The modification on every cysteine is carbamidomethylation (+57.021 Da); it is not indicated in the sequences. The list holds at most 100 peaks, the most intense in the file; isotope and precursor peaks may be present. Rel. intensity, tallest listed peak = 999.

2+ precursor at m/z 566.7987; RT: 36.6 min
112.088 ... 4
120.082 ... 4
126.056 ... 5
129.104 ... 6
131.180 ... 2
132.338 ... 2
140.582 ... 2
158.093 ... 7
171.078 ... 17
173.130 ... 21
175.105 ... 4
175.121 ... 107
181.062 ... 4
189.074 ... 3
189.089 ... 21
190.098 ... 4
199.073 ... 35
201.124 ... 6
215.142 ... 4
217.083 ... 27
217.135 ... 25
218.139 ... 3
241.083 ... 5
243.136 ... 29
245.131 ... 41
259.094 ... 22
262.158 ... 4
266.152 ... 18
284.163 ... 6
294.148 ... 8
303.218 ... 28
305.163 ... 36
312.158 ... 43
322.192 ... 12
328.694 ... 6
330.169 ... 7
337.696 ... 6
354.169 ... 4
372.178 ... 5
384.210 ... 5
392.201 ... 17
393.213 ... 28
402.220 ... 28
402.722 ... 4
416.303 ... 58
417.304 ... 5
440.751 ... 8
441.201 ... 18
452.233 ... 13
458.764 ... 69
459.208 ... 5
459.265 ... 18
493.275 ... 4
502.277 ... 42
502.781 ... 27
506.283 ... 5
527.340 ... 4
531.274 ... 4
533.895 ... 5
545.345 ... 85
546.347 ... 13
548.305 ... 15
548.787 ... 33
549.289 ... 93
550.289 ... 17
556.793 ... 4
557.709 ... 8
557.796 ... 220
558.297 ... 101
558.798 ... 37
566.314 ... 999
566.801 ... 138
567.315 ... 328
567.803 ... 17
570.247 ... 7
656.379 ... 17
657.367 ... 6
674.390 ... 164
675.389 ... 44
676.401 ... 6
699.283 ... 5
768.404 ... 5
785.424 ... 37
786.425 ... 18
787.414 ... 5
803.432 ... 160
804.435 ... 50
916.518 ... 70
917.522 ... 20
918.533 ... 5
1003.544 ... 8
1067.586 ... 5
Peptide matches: {"ESLQ(deam)EELKR": 0.99}
PTMs: deamidation on Q4 | Formula: C47H81N13O19 | Calculated mass: 1131.5772 Da | Precursor error: +5.0 ppm | Backbone bonds with an ion: 8 of 8 | Observed mass: 1131.583 Da
Interpreted peaks: precursor-H2O++ = 557.796 | y5 = 674.390 | y6 = 803.432 | precursor++ = 566.801 | y1 = 175.121 | precursor-H2O++ isotope = 558.297 | y4 = 545.345 | y7 = 916.518 | y7++ = 458.764 | y3 = 416.303 | y6 isotope = 804.435 | y5 isotope = 675.389 | b3-H2O = 312.158 | y8++ = 502.277 | precursor-H2O++ 2nd isotope = 558.798 | y6-H2O = 785.424 | b2-H2O = 199.073 | internal LQ(deam) = 243.136 | y2 = 303.218 | y6++ = 402.220 | y6-H2O++ = 393.213 | y8++ isotope = 502.781 | b2 = 217.083 | internal Q(deam)E = 259.094 | a2 = 189.089 | internal SL-CO = 173.130 | y7 isotope = 917.522 | b4-H2O = 441.201 | y7++ isotope = 459.265 | y6-H2O isotope = 786.425 | y5-H2O = 656.379 | y4 isotope = 546.347 | y8 = 1003.544 | y1-NH3 = 158.093 | b5-H2O = 570.247 | b3 = 330.169 | internal SL = 201.124 | y5-H2O++ = 328.694 | y5-NH3 = 657.367 | y5++ = 337.696 | y3 isotope = 417.304 | internal LQ(deam)E = 372.178 | y7 2nd isotope = 918.533 | b6-H2O = 699.283 | b4 = 459.208 | internal Q(deam)E-H2O = 241.083 | internal LQ(deam)-CO = 215.142 | y8-H2O++ = 493.275 | immonium R-NH3 = 112.088 | internal LQ(deam)E-H2O = 354.169 | y4-H2O = 527.340 | y6++ isotope = 402.722

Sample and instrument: Sample from Homo sapiens. The protease here was trypsin. Ion dissociation was performed by HCD.